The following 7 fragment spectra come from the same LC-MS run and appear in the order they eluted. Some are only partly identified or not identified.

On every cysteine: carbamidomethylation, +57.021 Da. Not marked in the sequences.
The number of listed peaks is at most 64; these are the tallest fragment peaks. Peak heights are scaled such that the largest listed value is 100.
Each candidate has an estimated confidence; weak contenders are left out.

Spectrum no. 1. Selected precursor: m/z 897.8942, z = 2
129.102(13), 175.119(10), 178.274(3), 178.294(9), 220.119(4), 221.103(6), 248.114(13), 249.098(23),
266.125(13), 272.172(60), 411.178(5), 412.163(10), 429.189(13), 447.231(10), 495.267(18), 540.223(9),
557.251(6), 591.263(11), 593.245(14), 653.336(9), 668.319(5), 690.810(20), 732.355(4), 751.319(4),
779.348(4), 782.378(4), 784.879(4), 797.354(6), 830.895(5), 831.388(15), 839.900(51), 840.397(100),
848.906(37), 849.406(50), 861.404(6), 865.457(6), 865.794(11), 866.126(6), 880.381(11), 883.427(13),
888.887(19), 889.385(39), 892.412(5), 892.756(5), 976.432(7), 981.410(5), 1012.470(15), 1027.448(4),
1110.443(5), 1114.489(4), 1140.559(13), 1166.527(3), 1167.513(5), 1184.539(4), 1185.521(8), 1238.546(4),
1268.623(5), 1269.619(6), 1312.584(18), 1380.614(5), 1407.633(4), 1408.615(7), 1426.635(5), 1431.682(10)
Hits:
1. QHYQKETESAPGS[Phospho]PR - 99%
Calculated monoisotopic mass: 1793.7734 Da
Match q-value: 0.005
Order taken from the database: Q1-H2, T7-E8, S9-A10, P11-S13
Annotation:
175.119: y(1)
248.114: b(2)-H2O
249.098: b(2)-NH3
266.125: b(2)
272.172: y(2)
411.178: b(3)-H2O
412.163: b(3)-NH3
429.189: b(3)
495.267: y(5)-H3PO4
540.223: b(4)-NH3
557.251: b(4)
593.245: y(5)
653.336: y(7)-H3PO4
668.319: b(5)-NH3
751.319: y(7)
782.378: y(8)-H3PO4
784.879: y(14)-H3PO4++
797.354: b(6)-NH3
848.906: p-H3PO4++
849.406: p-H3PO4++ iso1
883.427: y(9)-H3PO4
888.887: p-H2O++
889.385: p-NH3++
981.410: y(9)
1012.470: y(10)-H3PO4
1027.448: b(8)-NH3
1110.443: y(10)
1114.489: b(9)-NH3
1140.559: y(11)-H3PO4
1184.539: b(10)-H2O
1185.521: b(10)-NH3
1238.546: y(11)
1268.623: y(12)-H3PO4
1269.619: y(12)-H3PO4 iso1
1431.682: y(13)-H3PO4

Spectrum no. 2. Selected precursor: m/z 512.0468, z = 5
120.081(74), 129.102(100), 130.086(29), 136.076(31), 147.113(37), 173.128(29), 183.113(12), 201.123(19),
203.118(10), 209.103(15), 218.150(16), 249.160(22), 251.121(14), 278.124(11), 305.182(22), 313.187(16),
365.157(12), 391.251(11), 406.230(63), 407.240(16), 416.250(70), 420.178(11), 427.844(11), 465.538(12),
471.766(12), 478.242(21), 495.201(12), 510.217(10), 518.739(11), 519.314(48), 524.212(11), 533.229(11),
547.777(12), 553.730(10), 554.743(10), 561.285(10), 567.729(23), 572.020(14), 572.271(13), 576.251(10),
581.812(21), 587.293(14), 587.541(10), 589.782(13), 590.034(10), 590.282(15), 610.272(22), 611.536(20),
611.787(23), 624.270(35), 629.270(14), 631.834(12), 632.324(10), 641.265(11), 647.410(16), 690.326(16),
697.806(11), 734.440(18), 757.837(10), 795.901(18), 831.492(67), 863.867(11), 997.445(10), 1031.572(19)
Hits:
1. LSAHS[Phospho]PGHVSGHFMAEPSKITSAK - 90%
2. LS[Phospho]AHSPGHVSGHFMAEPSKITSAK - 5%
Too few site-determining ions to place the modification firmly.
Calculated monoisotopic mass: 2555.1992 Da
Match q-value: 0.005
Order taken from the database: L1-S2, A3-V9, S10-H12, A15-E16
Annotation (best match):
120.081: imm(F)
129.102: y(1)-H2O
130.086: y(1)-NH3
147.113: y(1)
173.128: a(2)
183.113: b(2)-H2O
201.123: b(2)
209.103: int(AH)
218.150: y(2)
305.182: y(3)
313.187: int(PSK)
406.230: y(4)
416.250: y(8)++
465.538: b(13)+++
471.766: y(9)-H2O++
478.242: b(5)-H3PO4
519.314: y(5)
581.812: y(11)++
624.270: b(12)++
647.410: y(6)
697.806: b(13)++
734.440: y(7)
795.901: y(15)++
831.492: y(8)
1031.572: y(10)

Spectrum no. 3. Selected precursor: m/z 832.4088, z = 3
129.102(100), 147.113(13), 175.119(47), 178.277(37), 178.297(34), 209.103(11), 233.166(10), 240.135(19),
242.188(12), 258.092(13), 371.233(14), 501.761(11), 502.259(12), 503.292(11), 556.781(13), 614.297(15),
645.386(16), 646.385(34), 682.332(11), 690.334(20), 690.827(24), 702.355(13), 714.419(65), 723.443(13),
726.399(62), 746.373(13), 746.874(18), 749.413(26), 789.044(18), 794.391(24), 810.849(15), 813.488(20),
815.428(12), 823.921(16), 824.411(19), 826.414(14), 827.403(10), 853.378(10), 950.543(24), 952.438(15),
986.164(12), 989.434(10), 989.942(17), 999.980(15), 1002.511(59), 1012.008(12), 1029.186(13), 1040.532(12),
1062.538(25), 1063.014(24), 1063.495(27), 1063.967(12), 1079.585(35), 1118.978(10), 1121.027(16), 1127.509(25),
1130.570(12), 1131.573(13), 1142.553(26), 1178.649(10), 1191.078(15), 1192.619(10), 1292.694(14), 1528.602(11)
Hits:
1. LPCTCHRPELVQ[Deamidated]PCLEQSLR via the M+1 peak - 60%
Annotation:
175.119: y(1)
501.761: y(8)++
502.259: y(8)++ iso1
503.292: y(4)
682.332: b(11)++
746.874: b(12)++
794.391: y(19)+++
826.414: p-NH3+++
1002.511: y(8)
1012.008: y(16)++
1062.538: y(17)++
1131.573: y(9)
1142.553: y(18)++
1191.078: y(19)++

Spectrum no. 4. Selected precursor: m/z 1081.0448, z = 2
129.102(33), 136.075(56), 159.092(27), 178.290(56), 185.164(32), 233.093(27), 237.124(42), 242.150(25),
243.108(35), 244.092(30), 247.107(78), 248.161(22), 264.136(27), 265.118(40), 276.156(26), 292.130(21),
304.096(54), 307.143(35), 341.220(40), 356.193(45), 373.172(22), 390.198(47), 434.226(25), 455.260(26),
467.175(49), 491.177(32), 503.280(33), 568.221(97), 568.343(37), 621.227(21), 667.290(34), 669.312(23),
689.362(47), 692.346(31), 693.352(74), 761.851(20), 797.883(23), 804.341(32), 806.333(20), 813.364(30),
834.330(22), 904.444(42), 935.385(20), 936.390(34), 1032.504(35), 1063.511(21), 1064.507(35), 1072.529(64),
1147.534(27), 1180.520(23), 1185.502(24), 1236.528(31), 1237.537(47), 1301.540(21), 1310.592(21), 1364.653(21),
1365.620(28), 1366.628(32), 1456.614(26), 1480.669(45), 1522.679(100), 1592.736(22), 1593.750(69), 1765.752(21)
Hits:
1. VLQNLLDKGMIMHVTCCK via the M+1 peak - 99%
Calculated monoisotopic mass: 2159.0723 Da
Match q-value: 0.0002
Order taken from the database: V1-Q3, L6-K8, G9-I11, C17-K18
Annotation:
129.102: y(1)-H2O
185.164: a(2)
307.143: y(2)
341.220: b(3)
356.193: int(LQN)
455.260: b(4)
467.175: y(3)
568.221: y(4)
568.343: b(5)
667.290: y(5)
804.341: y(6)
935.385: y(7)
936.390: y(7) iso1
1236.528: y(10)
1237.537: y(10) iso1
1592.736: y(13)
1593.750: y(13) iso1

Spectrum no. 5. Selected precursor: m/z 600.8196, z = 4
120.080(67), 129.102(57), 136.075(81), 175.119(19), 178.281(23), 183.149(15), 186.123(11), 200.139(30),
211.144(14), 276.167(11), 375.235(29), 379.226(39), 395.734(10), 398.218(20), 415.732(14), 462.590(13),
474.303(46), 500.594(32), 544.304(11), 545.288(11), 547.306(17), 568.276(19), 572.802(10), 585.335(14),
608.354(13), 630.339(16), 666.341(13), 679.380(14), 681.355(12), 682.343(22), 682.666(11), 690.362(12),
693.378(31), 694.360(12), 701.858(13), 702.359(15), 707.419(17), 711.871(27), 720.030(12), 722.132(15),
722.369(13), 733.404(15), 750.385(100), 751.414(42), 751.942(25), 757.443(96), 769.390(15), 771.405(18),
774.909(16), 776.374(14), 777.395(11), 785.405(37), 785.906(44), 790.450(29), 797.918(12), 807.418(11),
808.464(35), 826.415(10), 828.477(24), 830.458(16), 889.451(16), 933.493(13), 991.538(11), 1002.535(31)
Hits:
1. YRVDQNLLKEYFPMQVVTR via the M+1 peak - 99%
Calculated monoisotopic mass: 2398.2467 Da
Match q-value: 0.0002
Order taken from the database: Y1-D4, Q5-N6, K9-E10, M14-Q15
Annotation:
120.080: imm(F)
136.075: imm(Y)
175.119: y(1)
276.167: y(2)
375.235: y(3)
415.732: y(7)++
474.303: y(4)
568.276: int(KEYF)
585.335: y(5)-NH3
630.339: b(10)++
690.362: y(11)-H2O++
711.871: b(11)++
733.404: y(6)
776.374: b(6)
785.405: b(12)++
785.906: b(12)++ iso1
830.458: y(7)
889.451: b(7)
933.493: y(15)++
1002.535: b(8)

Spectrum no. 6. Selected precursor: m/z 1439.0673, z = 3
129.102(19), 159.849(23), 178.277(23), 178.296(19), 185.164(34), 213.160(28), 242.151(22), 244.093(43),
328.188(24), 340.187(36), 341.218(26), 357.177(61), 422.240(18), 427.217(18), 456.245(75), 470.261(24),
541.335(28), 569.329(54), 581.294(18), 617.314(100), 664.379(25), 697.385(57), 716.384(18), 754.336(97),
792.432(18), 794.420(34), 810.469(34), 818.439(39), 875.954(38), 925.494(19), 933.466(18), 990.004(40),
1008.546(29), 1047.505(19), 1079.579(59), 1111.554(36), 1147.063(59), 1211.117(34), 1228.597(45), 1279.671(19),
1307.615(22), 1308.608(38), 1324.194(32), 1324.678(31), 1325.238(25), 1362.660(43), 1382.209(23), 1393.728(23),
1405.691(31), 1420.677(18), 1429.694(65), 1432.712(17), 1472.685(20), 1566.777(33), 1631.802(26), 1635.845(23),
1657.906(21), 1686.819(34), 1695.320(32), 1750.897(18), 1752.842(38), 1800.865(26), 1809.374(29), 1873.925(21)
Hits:
1. VLQDLQLDQENQQDLLKAQDLDDLENTVATLRSEFQK via the M+1 peak - 99%
Calculated monoisotopic mass: 4313.1663 Da
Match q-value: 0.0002
Order taken from the database: V1-L2, Q9-E10, N11-D14, L24-E25, N26-V28, T30-L31, R32-E34, F35-K37
Annotation:
129.102: y(1)-H2O
185.164: a(2)
213.160: b(2)
242.151: int(LQ)
244.093: int(QD)
341.218: b(3)
357.177: int(LQD)
422.240: y(3)
456.245: b(4)
470.261: int(LQDL)
541.335: a(5)
569.329: b(5)
697.385: b(6)
794.420: y(6)
810.469: b(7)
818.439: y(14)++
875.954: y(15)++
925.494: b(8)
933.466: y(16)++
990.004: y(17)++
1008.546: y(8)
1047.505: y(18)++
1079.579: y(9)
1111.554: y(19)++
1147.063: y(20)++
1211.117: y(21)++
1324.194: y(23)++
1393.728: y(12)
1432.712: p-H2O+++
1566.777: y(27)++
1635.845: y(14)
1686.819: y(29)-NH3++
1695.320: y(29)++
1750.897: y(15)
1752.842: y(30)++
1800.865: y(31)-NH3++
1809.374: y(31)++
1873.925: b(33)-NH3++

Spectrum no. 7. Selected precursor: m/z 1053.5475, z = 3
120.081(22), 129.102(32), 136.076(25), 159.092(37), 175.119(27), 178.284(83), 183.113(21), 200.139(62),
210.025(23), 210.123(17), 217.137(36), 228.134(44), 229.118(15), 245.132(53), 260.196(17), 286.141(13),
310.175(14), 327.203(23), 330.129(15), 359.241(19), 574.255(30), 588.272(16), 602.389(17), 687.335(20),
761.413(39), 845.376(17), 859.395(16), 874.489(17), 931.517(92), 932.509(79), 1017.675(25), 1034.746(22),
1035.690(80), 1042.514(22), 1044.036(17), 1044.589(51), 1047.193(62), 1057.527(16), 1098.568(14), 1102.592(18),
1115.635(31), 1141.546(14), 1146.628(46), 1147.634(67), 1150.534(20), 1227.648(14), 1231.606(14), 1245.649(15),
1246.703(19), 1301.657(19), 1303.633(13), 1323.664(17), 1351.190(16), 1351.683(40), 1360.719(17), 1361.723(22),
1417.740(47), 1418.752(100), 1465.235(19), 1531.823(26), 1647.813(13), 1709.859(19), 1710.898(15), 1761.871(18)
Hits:
1. QVVEGGYEVLNMKGYTSWAIGLSVTDLAR via the M+2 peak - 90%
Calculated monoisotopic mass: 3155.5961 Da
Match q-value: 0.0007
Order taken from the database: Q1-V2, G5-V9, L10-K13, G14-W18, S23-D26, L27-A28
Annotation:
136.076: imm(Y)
159.092: imm(W)
175.119: y(1)
200.139: a(2)
210.123: b(2)-H2O
228.134: b(2)
286.141: int(VEG)
310.175: b(3)-NH3
327.203: b(3)
359.241: y(3)
761.413: y(7)
845.376: b(8)-NH3
874.489: y(8)
931.517: y(9)
1044.589: y(10)
1047.193: p-NH3+++
1057.527: b(10)-NH3
1098.568: y(20)++
1115.635: y(11)
1351.190: y(25)++
1351.683: y(25)++ iso1
1465.235: y(27)++
1709.859: y(16)

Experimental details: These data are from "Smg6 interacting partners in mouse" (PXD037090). The specimen is from Mus musculus. The study asks how the NMD endonuclease SMG6 acts in male germ cells and whether it links to the chromatoid body and the piRNA pathway. Testis lysates from adult mice were immunoprecipitated with anti-SMG6, anti-SMG7 or rabbit IgG control, and the bound proteins were identified by mass spectrometry. Sample details: material: chromatoid body from testis; genotype: control (Smg6 floxed, Ngn3-Cre negative); extract: DDX4 immunoprecipitation (chromatoid body isolation). Enzyme: trypsin. MS2 spectra: HCD, acquired on LTQ Orbitrap Elite.